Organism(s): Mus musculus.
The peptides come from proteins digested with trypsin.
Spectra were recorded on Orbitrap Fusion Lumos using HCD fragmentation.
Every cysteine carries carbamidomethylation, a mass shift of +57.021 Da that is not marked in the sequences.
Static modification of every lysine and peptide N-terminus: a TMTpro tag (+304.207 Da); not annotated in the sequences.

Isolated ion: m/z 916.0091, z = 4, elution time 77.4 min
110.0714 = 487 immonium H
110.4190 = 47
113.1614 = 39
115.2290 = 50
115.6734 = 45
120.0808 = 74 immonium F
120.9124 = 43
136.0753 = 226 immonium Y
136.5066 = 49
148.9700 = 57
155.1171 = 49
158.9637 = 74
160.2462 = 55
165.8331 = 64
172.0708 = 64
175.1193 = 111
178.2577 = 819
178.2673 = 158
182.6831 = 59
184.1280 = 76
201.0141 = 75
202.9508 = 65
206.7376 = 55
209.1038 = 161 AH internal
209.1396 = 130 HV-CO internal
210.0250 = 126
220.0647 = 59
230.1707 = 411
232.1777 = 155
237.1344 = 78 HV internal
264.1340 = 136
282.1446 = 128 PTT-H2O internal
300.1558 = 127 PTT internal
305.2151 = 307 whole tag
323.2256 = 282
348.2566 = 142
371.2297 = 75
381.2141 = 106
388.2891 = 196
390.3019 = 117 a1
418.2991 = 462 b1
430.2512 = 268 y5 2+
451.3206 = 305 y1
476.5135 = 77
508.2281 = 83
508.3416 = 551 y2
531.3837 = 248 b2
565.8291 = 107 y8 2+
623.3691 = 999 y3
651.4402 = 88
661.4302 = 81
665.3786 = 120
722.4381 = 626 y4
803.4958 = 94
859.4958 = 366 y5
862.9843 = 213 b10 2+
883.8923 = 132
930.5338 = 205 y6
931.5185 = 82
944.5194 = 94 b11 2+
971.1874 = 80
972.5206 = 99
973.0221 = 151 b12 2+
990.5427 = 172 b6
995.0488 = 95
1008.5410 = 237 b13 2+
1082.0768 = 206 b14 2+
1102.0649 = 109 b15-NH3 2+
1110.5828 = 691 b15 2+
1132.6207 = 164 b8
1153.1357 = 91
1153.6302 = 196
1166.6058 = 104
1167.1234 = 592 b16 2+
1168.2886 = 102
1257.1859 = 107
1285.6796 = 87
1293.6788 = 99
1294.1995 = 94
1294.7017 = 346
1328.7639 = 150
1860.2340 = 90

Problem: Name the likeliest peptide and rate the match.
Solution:
1. LIENTDAACKYGAFGLPTTVAHVDGK (confidence 90%)

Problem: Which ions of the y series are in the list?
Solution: y1, y2, y3, y4, y5, y6 and y8.

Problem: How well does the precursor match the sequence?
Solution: m/z calculated: 916.0024. Resulting error: +7.4 ppm.

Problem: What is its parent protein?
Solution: Glutathione S-transferase kappa 1 (Gstk1, Q9DCM2), residues 168 to 193.

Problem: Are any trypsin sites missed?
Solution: The count is 1, after K10.